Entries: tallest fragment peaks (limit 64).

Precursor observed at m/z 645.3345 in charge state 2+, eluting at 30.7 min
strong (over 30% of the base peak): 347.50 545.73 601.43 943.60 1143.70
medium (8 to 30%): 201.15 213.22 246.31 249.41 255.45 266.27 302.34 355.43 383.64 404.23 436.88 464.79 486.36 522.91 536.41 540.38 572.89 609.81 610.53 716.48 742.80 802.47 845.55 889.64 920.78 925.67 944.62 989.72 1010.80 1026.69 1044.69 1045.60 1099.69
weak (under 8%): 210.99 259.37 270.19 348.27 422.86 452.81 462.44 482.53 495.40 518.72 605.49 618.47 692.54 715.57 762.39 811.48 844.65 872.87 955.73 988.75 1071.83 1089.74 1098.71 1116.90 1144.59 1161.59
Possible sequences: {"AETVSRPSDTVK": "very high, 99%"}
Modified residues: none; Molecular formula: C53H92N16O21; Monoisotopic mass: 1288.6623 Da; Precursor error: -6.1 ppm; Explained intensity: 47%; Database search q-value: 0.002; Organism: Drosophila melanogaster; Observed mass: 1288.654 Da; Termini: one end was not made by the enzyme
Ion assignments: 943.60 [b9]; 545.73 [y10++]; 1143.70 [b11]; 347.50 [y3]; 1044.69 [b10]; 522.91 [b10++]; 246.31 [y2]; 925.67 [b9-H2O]; 201.15 [b2]; 889.64 [y8]; 802.47 [y7]; 944.62 [b9 iso1]; 1026.69 [b10-H2O]; 302.34 [b3]; 811.48 [b8-NH3]; 1089.74 [y10]; 988.75 [y9]; 1144.59 [b11 iso1]; 1071.83 [y10-H2O]; 462.44 [y4]

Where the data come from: Origin (species): Drosophila melanogaster. enzyme=trypsin. Fragmentation was carried out by CID, with LTQ Orbitrap Elite as the instrument. MS2 resolution: low (0.5 m/z tolerance).